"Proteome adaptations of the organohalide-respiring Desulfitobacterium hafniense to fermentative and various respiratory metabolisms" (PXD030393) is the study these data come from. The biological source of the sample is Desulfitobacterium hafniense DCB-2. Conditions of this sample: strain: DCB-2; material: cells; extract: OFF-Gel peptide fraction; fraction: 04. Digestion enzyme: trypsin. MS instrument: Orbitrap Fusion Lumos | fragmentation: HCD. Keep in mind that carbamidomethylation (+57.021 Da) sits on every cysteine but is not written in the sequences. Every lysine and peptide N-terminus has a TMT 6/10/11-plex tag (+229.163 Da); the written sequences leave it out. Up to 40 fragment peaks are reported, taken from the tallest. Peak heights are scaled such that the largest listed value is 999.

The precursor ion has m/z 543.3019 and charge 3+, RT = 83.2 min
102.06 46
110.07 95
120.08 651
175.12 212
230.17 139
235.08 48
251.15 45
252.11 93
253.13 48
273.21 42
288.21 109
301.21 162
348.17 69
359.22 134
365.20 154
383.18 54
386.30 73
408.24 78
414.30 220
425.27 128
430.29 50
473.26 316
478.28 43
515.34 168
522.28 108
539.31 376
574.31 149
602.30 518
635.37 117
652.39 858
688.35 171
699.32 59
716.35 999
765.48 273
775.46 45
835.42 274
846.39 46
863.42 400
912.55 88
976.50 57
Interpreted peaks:
- y1, 175.12
- y2, 288.21
- y3, 425.27
- y4, 539.31
- y5, 652.39
- y6, 765.48
- y7, 912.55
- b1, 359.22
- b2, 473.26
- b3, 602.30
- b4, 716.35
- b5, 863.42
- b6, 976.50
- y3-NH3, 408.24
- y4-NH3, 522.28
- y5-NH3, 635.37
- b4-NH3, 699.32
- b5-NH3, 846.39
- a3, 574.31
- a4, 688.35
- a5, 835.42
- internal HL, 251.15
- internal NH, 252.11
- internal LNH, 365.20
- internal ILNH, 478.28
- Imm-E, 102.06
- Imm-H, 110.07
- Imm-F, 120.08
- intact tag, 230.17
Best candidate: ENENFILNHLR
Conf.: 99%
Modified residues: only the fixed ones
Calculated mass: 1626.8681 Da
Share of listed intensity explained: 87%
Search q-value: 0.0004
Neutral mass: 1626.884 Da